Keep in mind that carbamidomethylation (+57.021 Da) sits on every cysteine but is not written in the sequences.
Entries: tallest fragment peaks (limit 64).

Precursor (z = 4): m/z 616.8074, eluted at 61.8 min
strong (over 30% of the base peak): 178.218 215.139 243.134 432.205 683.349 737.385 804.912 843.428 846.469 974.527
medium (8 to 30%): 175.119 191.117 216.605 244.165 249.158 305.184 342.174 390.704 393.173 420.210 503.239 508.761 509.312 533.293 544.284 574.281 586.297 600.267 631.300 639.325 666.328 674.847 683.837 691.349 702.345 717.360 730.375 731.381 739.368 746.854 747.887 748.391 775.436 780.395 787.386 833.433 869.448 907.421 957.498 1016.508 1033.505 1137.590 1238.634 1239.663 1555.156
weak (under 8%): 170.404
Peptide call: QDPYLLK(+114.04)TGRFEEAAGAAPCR
Reliability: 0.90
Mods: a diglycine remnant of ubiquitin on K7; Calculated monoisotopic mass: 2463.1965 Da; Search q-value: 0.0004; From protein: Transducin beta-like protein 2 (TBL2, Q9Y4P3); Observed mass: 2463.200 Da
Annotation:
y1: 175.119
y3: 432.205
y3(2+): 216.605
y4: 503.239
y5: 574.281
y6: 631.300
y7: 702.345
y14(2+): 746.854
b6: 730.375
b5-NH3: 600.267

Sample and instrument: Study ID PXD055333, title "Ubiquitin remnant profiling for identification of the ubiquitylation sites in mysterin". Sampled organism(s): Homo sapiens. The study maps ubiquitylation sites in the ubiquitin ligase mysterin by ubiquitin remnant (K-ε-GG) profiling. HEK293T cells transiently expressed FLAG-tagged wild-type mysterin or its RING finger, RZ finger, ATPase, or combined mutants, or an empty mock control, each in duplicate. Conditions of this sample: strain: HEK293T; material: cells; genotype: mysterin RING finger mutant (H4014N) overexpression; extract: K-ε-GG ubiquitin remnant peptide enrichment. Proteins were proteolysed with trypsin. Spectra from Orbitrap Fusion Lumos, fragmentation method HCD.